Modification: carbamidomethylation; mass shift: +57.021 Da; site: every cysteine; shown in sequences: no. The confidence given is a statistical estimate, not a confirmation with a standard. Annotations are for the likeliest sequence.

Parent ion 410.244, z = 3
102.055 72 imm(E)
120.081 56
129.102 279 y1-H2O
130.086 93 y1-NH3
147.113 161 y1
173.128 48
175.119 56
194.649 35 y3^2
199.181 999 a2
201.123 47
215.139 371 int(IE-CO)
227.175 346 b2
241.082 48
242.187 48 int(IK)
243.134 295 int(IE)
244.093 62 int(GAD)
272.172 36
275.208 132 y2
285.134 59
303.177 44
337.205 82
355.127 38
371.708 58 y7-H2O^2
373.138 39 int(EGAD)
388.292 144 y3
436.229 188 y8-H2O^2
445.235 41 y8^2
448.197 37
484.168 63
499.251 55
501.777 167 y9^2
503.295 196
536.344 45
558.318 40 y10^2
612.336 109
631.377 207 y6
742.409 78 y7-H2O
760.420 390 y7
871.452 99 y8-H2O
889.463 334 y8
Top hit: LLIEEGADIKK (firm, 99%)
Mods: none
Chemical formula: C55H97N13O18
Monoisotopic mass: 1227.7075 Da
Intensity explained: 82%
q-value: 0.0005
Protein match: Succinate--CoA ligase [ADP-forming] subunit beta (sucC, Q2T0U7)
Organism: Burkholderia thailandensis
Order not shown by the fragments: G6-D8

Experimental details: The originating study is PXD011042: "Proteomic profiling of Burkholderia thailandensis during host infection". Species listed for the study: Homo sapiens and Burkholderia thailandensis. The study applies BONCAT labelling (azidonorleucine incorporated through an engineered methionyl-tRNA synthetase, then biotin click chemistry and streptavidin enrichment) to Burkholderia thailandensis. It profiles the bacterial proteome during infection of A549 human lung epithelial cells and compares it with bacterial monoculture in LB. Input lysates and enriched eluates were analysed, with three biological replicates per condition for the quantitative comparison. Conditions of this sample: extract: total lysate (input); fraction: gel band 9. The sample was digested using trypsin. The peptides were measured on Q Exactive.